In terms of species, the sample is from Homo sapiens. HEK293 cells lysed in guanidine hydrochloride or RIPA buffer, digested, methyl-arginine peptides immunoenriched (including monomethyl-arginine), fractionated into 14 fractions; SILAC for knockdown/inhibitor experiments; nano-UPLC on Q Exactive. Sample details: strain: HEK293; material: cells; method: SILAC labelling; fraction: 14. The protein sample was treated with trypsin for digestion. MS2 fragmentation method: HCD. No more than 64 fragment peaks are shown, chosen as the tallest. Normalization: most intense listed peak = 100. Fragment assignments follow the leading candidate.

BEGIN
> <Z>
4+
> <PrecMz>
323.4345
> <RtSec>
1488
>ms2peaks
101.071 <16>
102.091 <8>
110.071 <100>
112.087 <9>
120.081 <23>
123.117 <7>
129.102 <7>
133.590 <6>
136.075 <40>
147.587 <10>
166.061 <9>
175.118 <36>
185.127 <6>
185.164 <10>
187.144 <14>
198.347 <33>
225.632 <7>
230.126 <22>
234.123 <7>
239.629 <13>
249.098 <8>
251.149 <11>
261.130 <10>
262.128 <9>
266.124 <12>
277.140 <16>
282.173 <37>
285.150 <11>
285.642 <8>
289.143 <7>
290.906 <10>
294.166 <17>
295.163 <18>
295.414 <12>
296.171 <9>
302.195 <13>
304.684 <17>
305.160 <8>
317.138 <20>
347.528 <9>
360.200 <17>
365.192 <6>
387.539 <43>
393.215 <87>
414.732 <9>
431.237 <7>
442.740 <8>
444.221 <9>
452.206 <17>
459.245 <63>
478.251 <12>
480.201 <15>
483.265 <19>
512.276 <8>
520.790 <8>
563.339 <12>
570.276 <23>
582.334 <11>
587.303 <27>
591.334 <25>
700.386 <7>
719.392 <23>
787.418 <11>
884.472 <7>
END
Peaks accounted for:
* 175.12 = y1
* 459.25 = y3
* 230.13 = y3^2
* 587.30 = y4
* 700.39 = y5
* 787.42 = y6
* 884.47 = y7
* 442.74 = y7^2
* 520.79 = y8^2
* 347.53 = y8^3
* 393.22 = y9^3
* 295.16 = y9^4
* 251.15 = b2
* 591.33 = b5
* 296.17 = b5^2
* 305.16 = y2-NH3
* 570.28 = y4-NH3
* 285.64 = y4-NH3^2
* 512.28 = y8-NH3^2
* 563.34 = a5
* 266.12 = QH internal
* 294.17 = HR internal
* 478.25 = HRPS internal
* 101.07 = imm. Q
* 110.07 = imm. H
* 112.09 = imm. R-NH3
* 120.08 = imm. F
* 295.41 = y9^4 M+1
Peptide: LHRPSLQHFR, probability 99%
Modified residues: none; Error: -1.3 ppm; Order not fixed by the main ion series: H8-F9